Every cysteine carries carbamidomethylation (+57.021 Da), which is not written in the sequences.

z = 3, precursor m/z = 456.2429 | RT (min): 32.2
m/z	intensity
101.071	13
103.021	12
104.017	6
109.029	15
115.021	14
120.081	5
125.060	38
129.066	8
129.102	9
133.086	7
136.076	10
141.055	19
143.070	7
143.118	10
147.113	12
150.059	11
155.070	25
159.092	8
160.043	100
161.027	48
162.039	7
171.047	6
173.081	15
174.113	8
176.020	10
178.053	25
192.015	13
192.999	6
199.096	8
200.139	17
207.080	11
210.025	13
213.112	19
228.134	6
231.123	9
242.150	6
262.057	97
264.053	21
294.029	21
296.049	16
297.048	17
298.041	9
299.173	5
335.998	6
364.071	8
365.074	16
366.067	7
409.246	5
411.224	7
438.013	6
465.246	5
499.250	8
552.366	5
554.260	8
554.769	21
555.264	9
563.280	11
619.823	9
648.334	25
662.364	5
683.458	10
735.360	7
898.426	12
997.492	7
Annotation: 147.113 -> y1, 735.360 -> y5, 898.426 -> y6, 997.492 -> y7, 499.250 -> y7 2+, 563.280 -> y8 2+, 619.823 -> y9 2+, 648.334 -> y10 2+, 129.066 -> b2, 242.150 -> b3, 129.102 -> y1-H2O, 554.769 -> y8-NH3 2+, 101.071 -> a2, 136.076 -> immonium Y, 159.092 -> immonium W
Interpretation: AGLQVYNKCWK (90%)
Chemical formula: C62H95N17O16S; Calculated monoisotopic mass: 1365.6863 Da; Intensity explained: 18%; Backbone bonds with an ion: 7 of 10; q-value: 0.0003; Protein: CD59 glycoprotein (CD59, P13987); Position in protein: 56-66; Measured neutral mass: 1365.707 Da

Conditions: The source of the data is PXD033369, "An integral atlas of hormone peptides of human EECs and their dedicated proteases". The specimen is from Homo sapiens. Experimental condition: genotype: wild type. The sample was digested using trypsin. Instrument | Orbitrap Exploris 480.